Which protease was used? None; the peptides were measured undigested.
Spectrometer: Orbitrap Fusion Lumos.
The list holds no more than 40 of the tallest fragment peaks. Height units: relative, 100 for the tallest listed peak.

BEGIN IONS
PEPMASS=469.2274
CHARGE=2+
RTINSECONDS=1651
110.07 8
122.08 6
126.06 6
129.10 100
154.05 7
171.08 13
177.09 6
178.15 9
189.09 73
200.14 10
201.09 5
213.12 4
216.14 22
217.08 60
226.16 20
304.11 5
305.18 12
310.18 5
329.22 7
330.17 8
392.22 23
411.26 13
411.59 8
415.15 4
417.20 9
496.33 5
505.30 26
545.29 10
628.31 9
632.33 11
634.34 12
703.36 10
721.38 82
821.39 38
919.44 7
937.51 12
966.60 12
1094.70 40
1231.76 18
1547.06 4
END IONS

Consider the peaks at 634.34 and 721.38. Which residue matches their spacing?
Observed 87.04, residue mass 87.03, matched to serine (S).

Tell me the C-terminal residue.
It is alanine (A).

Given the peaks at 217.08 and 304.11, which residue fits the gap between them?
Here the gap is 87.03, a match for serine (S) with its residue mass of 87.03.

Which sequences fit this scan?
SESELSKSA
Chance of being right: 99%

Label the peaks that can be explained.
177.09 = y2, 189.09 = a2, 216.14 = internal SK, 217.08 = b2, 304.11 = b3, 305.18 = y3, 329.22 = internal LSK, 330.17 = internal SEL, 392.22 = y4, 415.15 = b4-H2O, 417.20 = y8-NH3(2+), 505.30 = y5, 634.34 = y6, 703.36 = y7-H2O, 721.38 = y7

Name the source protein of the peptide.
Centrosomal protein of 170 kDa (CEP170, Q5SW79), residues 126 to 134.